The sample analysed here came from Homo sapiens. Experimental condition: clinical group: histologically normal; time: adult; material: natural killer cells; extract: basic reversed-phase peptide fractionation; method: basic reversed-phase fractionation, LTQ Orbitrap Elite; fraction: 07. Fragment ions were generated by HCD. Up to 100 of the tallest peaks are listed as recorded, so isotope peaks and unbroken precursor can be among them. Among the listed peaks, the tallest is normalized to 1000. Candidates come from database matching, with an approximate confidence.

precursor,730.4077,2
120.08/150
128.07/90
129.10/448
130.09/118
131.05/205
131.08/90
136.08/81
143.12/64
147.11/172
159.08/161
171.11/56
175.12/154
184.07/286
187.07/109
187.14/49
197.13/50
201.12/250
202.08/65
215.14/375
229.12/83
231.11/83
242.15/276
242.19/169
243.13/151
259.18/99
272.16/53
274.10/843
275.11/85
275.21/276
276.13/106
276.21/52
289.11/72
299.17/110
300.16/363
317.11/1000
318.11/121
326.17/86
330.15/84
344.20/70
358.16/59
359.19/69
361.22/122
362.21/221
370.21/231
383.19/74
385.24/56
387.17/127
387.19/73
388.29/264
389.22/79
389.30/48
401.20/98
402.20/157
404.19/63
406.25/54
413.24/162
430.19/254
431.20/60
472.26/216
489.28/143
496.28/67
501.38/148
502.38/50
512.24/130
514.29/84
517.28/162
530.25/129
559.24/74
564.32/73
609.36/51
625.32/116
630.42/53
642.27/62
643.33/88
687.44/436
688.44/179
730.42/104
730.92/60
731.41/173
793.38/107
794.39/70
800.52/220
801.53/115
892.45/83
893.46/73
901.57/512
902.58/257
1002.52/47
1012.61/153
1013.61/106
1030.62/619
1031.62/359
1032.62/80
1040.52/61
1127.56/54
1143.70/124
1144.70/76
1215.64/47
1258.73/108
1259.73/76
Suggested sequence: [+43.0058]-SADIETIGEILKK
ID confidence: 99%
Close rivals: nothing close
Elemental formula: C63H110N16O23
Mass error: +5.4 ppm
Explained intensity: 53%
Bonds covered: 12 of 12
Annotation:
y1: 147.11
y2: 275.21
y3: 388.29
y4: 501.38
y5: 630.42
y6: 687.44
y7: 800.52
y8: 901.57
y9: 1030.62
y10: 1143.70
y11: 1258.73
b1: 131.05
b2: 202.08
b3: 317.11
b4: 430.19
b5: 559.24
y1-H2O: 129.10
y1-NH3: 130.09
y9-H2O: 1012.61
b2-H2O: 184.07
b6-H2O: 642.27
a3: 289.11
a4: 402.20
internal-TIG: 272.16
internal-ADI: 300.16
internal-DIE: 358.16
internal-ETIG: 401.20
internal-IGEI: 413.24
y2+i: 276.21
b3+i: 318.11
y3+i: 389.30
b4+i: 431.20
y4+i: 502.38
y6+i: 688.44
y7+i: 801.53
y8+i: 902.58
y9-H2O+i: 1013.61
y9+i: 1031.62
y9+2i: 1032.62
y10+i: 1144.70
y11+i: 1259.73